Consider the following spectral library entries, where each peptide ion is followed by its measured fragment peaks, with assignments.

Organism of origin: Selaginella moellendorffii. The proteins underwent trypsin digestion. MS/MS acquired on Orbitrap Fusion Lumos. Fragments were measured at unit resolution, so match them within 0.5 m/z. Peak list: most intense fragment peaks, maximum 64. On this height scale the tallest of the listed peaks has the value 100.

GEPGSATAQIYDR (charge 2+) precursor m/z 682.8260
(453.35 2)
(499.41 2) (b6)
(501.43 1)
(526.39 2)
(540.86 1)
(544.45 2)
(559.84 1)
(562.49 1)
(566.43 2) (y4)
(581.12 8)
(590.05 100) (y11++)
(591.03 5)
(597.16 1)
(600.40 1)
(618.23 1)
(622.72 1)
(628.34 1)
(631.59 1)
(635.41 2)
(642.52 1)
(643.60 1)
(648.59 2)
(649.59 1)
(650.58 2)
(651.57 2)
(652.58 2)
(653.54 2)
(654.49 1)
(655.39 2)
(656.38 2)
(657.43 1)
(658.37 1)
(659.29 1)
(660.54 2)
(661.72 3)
(662.76 2)
(664.34 8)
(665.22 10)
(666.34 2)
(667.55 3)
(668.53 2)
(670.35 4)
(671.36 5) (b8)
(672.58 3)
(673.71 14) (parent-H2O++)
(674.57 8)
(694.49 2) (y5)
(708.49 2)
(765.54 2) (y6)
(784.83 2)
(786.76 1)
(799.67 1)
(802.55 9)
(803.53 5)
(804.38 2)
(806.72 2)
(866.62 4) (y7)
(867.65 2) (y7 M+1)
(897.81 1)
(912.53 1)
(913.72 1)
(937.71 2) (y8)
(1178.85 2) (y11)
(1179.76 1) (y11 M+1)
Match confidence: confident